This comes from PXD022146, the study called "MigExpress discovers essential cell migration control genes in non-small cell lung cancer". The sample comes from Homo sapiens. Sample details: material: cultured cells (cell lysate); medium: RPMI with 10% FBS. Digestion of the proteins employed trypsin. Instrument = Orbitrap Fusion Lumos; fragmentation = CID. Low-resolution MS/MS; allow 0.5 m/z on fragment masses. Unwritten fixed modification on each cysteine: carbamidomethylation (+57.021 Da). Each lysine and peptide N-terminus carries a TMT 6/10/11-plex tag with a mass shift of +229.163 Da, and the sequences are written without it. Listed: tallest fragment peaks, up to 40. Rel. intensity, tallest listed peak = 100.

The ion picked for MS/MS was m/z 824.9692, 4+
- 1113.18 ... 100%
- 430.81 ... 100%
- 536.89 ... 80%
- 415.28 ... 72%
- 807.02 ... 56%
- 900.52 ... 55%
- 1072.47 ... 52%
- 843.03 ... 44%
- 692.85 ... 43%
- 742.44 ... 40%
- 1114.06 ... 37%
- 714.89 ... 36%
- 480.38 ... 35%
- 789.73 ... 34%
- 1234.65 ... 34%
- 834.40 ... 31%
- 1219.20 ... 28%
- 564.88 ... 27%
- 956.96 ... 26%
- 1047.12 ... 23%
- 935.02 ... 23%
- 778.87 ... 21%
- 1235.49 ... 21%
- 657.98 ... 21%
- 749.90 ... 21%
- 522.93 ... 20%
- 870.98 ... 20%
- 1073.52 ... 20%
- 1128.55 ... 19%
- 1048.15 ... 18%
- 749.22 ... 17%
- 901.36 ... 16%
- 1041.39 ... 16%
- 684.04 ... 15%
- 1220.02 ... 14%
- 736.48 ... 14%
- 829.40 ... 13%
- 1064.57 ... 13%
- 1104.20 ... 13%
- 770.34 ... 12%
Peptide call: KGTDVLPSQIDQQNSVSPDTPVRK - high, 99%
Matched intensity: 79% | Bond coverage: 13 of 23 | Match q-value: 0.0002 | Organism: Homo sapiens | Observed mass: 3295.848 Da | Stretches of unproven order: K1-D4, S8-Q9, S15-V16, P18-D19, T20-K24
Annotation:
  415.28 y5(2+)
  430.81 b4(2+)
  480.38 b5(2+)
  536.89 b6(2+)
  564.88 y8(2+)
  657.98 y10(2+)
  692.85 b9(2+)
  714.89 y11(2+)
  742.44 y18(3+)
  749.90 b10(2+)
  778.87 y12(2+)
  807.02 b11(2+)
  829.40 y5
  843.03 y13(2+)
  870.98 b12(2+)
  900.52 y14(2+)
  935.02 b13(2+)
  956.96 y15(2+)
  1041.39 y7
  1064.57 y17(2+)
  1072.47 b6
  1073.52 b6+i
  1104.20 y18-18(2+)
  1113.18 y18(2+)
  1128.55 y8 or b17(2+)
  1219.20 y20(2+)
  1234.65 b19(2+)